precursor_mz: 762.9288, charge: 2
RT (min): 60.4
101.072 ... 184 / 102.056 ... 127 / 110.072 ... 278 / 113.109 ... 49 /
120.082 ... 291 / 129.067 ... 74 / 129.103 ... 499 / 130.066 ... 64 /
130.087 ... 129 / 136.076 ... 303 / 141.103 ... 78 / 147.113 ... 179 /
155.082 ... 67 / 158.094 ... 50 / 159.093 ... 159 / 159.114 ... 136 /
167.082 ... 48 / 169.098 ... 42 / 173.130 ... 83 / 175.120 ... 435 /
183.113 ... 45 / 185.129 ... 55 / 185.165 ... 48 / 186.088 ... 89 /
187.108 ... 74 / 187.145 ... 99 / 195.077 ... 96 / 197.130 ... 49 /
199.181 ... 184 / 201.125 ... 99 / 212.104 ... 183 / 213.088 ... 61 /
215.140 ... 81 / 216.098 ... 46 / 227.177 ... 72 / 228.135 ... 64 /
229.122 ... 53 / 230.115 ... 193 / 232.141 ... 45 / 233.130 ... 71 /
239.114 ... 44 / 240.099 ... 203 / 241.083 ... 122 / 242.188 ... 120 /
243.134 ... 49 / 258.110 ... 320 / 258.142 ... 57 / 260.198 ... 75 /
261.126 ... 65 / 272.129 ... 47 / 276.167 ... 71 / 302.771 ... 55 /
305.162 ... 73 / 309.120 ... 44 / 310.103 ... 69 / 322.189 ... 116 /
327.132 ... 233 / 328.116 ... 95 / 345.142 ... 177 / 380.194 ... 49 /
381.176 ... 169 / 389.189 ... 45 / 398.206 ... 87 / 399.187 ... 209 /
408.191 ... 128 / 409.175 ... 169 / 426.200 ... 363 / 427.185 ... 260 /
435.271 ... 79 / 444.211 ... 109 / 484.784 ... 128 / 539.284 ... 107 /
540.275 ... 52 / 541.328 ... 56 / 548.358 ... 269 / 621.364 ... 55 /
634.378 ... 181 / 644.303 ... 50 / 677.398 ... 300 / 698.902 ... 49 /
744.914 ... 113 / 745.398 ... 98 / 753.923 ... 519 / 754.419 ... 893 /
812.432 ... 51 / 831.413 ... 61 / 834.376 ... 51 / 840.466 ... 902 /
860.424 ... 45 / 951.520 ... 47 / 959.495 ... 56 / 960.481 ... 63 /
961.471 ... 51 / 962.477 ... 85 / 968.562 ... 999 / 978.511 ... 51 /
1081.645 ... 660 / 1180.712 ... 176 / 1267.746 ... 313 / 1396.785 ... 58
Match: QESVIKYELLFR [confident, 99%]
Chemical formula: C71H113N17O20; Explained intensity: 67%; Bonds covered: 11 of 11; Measured neutral mass: 1523.843 Da; Stretches of unproven order: none
What each peak is: a1 (101.07) | Imm-E (102.06) | Imm-F (120.08) | Imm-Y (136.08) | y1-NH3 (158.09) | internal SV-CO (159.11) | internal SV-H2O (169.10) | y1 (175.12) | internal SV (187.11) | internal LL-CO (199.18) | internal EL-CO (215.14) | internal LL (227.18) | a2 (230.12) | b2-H2O (240.10) | b2-NH3 (241.08) | internal IK (242.19) | internal EL (243.13) | b2 (258.11) | y2-NH3 (305.16) | y2 (322.19) | b3-H2O (327.13) | b3-NH3 (328.12) | b3 (345.14) | b4-H2O (426.20) | b4-NH3 (427.19) | y3 (435.27) | b4 (444.21) | y7 2+ (484.78) | b5-H2O (539.28) | b5-NH3 (540.28) | y8 2+ (541.33) | y4 (548.36) | y10 2+ (634.38) | y5 (677.40) | y11 2+ (698.90) | prec-H2O 2+ (753.92) | prec-NH3 2+ (754.42) | y6 (840.47) | b8-H2O (959.50) | b8-NH3 (960.48) | y7 (968.56) | y8 (1081.65) | y9 (1180.71) | y10 (1267.75) | y11 (1396.79)

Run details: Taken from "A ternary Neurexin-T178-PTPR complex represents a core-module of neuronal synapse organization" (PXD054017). Species listed for the study: Mus musculus and Rattus norvegicus. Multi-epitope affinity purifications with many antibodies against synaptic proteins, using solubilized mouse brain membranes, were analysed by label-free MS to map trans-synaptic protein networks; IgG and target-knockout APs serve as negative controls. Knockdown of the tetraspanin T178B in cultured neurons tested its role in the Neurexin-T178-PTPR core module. The proteins were cleaved with trypsin. The spectra were recorded with HCD fragmentation.